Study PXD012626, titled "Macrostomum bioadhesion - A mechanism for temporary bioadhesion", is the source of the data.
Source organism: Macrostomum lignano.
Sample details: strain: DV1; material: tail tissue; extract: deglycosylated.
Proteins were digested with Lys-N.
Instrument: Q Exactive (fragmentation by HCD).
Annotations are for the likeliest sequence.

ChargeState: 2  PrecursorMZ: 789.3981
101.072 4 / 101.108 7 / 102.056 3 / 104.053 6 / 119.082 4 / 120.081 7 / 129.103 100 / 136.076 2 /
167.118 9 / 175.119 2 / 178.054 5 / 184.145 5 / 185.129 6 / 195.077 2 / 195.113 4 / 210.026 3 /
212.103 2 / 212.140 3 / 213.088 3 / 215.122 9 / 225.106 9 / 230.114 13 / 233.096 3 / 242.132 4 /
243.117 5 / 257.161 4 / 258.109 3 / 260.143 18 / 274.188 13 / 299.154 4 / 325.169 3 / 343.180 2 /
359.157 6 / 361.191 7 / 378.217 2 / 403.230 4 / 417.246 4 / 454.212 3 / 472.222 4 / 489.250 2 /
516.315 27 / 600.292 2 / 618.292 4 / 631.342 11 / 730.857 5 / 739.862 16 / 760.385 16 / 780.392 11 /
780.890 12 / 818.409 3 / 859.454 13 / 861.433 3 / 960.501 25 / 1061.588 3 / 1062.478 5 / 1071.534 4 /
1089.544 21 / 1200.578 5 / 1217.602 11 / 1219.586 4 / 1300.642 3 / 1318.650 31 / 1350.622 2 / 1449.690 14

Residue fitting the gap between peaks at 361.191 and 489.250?
Measured gap 128.059 versus residue mass 128.059: a match to glutamine (Q).

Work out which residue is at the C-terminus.
V (valine).

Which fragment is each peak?
274.188: y2 +RV, 403.230: y3 +E, 516.315: y4 +L, 631.342: y5 +D, 760.385: y6 +E, 859.454: y7 +V, 960.501: y8 +T, 1089.544: y9 +E, 1217.602: y10 +Q, 1318.650: y11 +T, 1449.690: y12 +M, 260.143: b2 +KM, 361.191: b3 +T, 489.250: b4 +Q, 618.292: b5 +E, 818.409: b7 +TV, 1062.478: b9 +ED, 730.857: b12^2+ +LER, 257.161: y2-NH3, 1071.534: y9-H2O, 1200.578: y10-NH3, 1300.642: y11-H2O, 242.132: b2-H2O, 243.117: b2-NH3, 343.180: b3-H2O, 472.222: b4-NH3, 101.108: a1, 780.392: parent-H2O^2+, 780.890: parent-NH3^2+, 212.103: int TQ-H2O, 230.114: int TQ, 233.096: int MT, 258.109: int QE, 359.157: int TQE, 101.072: imm. Q, 102.056: imm. E, 104.053: imm. M

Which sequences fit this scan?
1. KMTQETVEDLERV: 99%